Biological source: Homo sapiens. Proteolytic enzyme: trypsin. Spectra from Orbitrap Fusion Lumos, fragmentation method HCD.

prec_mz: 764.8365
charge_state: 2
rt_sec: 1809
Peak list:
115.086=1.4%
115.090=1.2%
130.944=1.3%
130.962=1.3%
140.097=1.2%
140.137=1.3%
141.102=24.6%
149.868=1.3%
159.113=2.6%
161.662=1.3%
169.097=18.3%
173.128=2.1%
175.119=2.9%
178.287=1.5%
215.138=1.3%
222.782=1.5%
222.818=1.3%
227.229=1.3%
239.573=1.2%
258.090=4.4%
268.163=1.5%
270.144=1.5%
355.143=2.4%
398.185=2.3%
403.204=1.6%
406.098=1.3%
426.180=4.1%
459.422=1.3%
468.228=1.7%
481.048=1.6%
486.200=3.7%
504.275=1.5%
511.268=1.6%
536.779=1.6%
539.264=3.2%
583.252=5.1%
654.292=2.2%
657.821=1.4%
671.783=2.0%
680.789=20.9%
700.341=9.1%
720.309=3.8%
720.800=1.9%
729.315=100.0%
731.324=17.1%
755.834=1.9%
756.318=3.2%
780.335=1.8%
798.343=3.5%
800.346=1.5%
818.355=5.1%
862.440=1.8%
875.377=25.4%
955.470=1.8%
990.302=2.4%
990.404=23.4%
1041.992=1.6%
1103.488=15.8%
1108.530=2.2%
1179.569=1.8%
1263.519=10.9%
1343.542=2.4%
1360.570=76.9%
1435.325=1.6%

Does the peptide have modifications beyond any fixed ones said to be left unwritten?
Yes, this peptide carries carbamidomethylation on C4 and carbamidomethylation on C10.

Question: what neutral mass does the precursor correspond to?
First m/z − 1.00728, then × 2: 1527.658 Da.

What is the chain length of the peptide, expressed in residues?
The peptide has 15 residues.

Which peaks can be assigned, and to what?
141.102,a2
169.097,b2
175.119,y1
258.090,internal PC[+57.0215]
355.143,internal PPC[+57.0215]
398.185,a4
403.204,y4
426.180,b4
468.228,internal PPC[+57.0215]L
486.200,internal PC[+57.0215]LD
511.268,a5
539.264,b5
583.252,internal PPC[+57.0215]LD
654.292,b6
671.783,y13-H2O^2+
680.789,y13^2+
720.309,y14-H2O^2+
720.800,y14-NH3^2+
729.315,y14^2+
731.324,y7
755.834,p-H2O^2+
756.318,p-NH3^2+
780.335,b8-H2O
798.343,b8
800.346,y8-H2O
818.355,y8
875.377,y9
990.404,y10
1103.488,y11
1263.519,y12
1343.542,y13-NH3
1360.570,y13

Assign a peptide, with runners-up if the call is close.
{"APPC[+57.0215]LDGSPC[+57.0215]ANGGR": 0.99}

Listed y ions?
y1, y4, y7, y8, y9, y10, y11, y12, y13 and y14.

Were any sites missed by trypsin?
Missed sites: 0.

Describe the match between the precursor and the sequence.
Theory gives m/z 764.8352; the error is then +1.7 ppm.